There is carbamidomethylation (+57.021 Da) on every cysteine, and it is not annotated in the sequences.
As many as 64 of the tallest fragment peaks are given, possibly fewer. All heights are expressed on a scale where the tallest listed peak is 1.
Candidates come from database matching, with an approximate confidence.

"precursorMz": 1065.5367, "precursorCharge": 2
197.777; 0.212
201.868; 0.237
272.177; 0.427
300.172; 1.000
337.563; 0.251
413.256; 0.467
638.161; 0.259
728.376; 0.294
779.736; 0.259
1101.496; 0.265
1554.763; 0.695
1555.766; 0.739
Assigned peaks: 728.38 is y8 | 1554.76 is y15 | 300.17 is b2 | 413.26 is b3 | 272.18 is a2 | 1555.77 is y15 13C
First choice: WLLYPMQVELEGGQGPGQK [weak, 60%]
Neutral mass: 2129.059 Da

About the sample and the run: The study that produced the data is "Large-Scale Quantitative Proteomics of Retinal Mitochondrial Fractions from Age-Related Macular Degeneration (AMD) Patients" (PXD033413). The sample was prepared from Homo sapiens. Recorded for this sample: material: retinal pigment epithelium, organelle-enriched fraction; clinical group: early AMD (Minnesota Grading System stage 2). The protease used was trypsin. These spectra were measured on Orbitrap Fusion Lumos.